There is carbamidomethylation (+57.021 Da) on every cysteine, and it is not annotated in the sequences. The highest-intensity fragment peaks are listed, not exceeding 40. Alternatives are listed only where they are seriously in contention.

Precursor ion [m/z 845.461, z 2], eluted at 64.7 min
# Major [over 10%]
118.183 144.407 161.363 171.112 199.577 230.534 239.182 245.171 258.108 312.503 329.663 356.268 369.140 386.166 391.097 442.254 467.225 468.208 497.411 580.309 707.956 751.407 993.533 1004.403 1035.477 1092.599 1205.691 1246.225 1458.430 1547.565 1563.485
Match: QEQVLVLEPQHELK
Reliability: fairly high
Not ruled out: none found
PTMs: none; Chemical formula: C75H124N20O24; Intensity explained: 48%; Cleavages seen: 6 of 13; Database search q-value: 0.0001; Source protein: VAMP associated protein B and C (VAPB, A0A671VWK3); Observed mass: 1688.907 Da
Marked peaks: y6 (751.407); y8 (993.533); y9 (1092.599); y10 (1205.691); b2 (258.108); b3 (386.166); b3-17 (369.140); b4-18 (467.225); b4-17 (468.208); b5-18 (580.309)

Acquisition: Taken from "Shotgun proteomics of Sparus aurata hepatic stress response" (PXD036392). The sample derives from Sparus aurata. Conditions of this sample: material: liver; trial: overcrowding; time: 54 days. The proteins had been digested by trypsin. Run on Q Exactive.